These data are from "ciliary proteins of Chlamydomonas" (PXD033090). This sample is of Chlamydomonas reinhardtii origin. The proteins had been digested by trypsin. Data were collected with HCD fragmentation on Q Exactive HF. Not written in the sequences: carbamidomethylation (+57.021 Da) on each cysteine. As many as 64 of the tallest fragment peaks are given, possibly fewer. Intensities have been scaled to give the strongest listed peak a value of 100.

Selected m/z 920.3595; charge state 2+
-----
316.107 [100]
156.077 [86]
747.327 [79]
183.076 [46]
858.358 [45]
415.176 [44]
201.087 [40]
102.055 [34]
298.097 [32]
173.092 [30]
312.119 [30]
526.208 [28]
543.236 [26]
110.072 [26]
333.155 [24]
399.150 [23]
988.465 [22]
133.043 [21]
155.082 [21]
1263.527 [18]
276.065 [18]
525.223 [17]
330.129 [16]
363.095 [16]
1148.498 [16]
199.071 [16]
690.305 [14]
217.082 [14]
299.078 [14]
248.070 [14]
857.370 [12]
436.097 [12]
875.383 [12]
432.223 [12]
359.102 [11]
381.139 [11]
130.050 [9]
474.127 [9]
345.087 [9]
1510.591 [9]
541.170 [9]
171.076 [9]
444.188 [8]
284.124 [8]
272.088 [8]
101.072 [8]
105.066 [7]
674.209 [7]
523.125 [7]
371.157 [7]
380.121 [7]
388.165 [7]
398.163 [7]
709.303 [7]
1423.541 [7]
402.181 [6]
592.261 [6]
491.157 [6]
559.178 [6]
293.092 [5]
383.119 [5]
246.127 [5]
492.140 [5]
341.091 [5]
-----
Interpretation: EAESCDCLQGFQVCH, 99%
Chemical formula: C73H110N22O28S3
Precursor error: +1.2 ppm
Cleavages seen: 13 of 14
Source protein: Tubulin beta-1/beta-2 chain (TUBB1, P04690)
Position in protein: 123-137
Precursor neutral mass: 1838.704 Da
Peptide ends: one end was not made by the enzyme
Labelled peaks: 101.072 = immonium Q; 102.055 = a1; 110.072 = immonium H; 133.043 = immonium C(cam); 156.077 = y1; 173.092 = a2; 183.076 = b2-H2O; 199.071 = internal-ES-H2O; 201.087 = b2; 217.082 = internal-ES; 248.070 = internal-SC; 276.065 = internal-CD; 298.097 = y2-H2O; 312.119 = b3-H2O; 316.107 = y2; 330.129 = b3; 333.155 = internal-QGF; 345.087 = internal-SCD-H2O; 363.095 = internal-SCD; 388.165 = internal-QVC; 399.150 = b4-H2O; 402.181 = internal-CLQ; 415.176 = y3; 432.223 = internal-GFQV; 436.097 = internal-CDC; 492.140 = internal-ESCD; 523.125 = internal-SCDC; 525.223 = y4-H2O; 526.208 = y4-NH3; 543.236 = y4; 559.178 = b5-H2O; 674.209 = b6-H2O; 690.305 = y5; 747.327 = y6; 858.358 = y7-NH3; 875.383 = y7; 988.465 = y8; 1148.498 = y9; 1263.527 = y10; 1423.541 = y11; 1510.591 = y12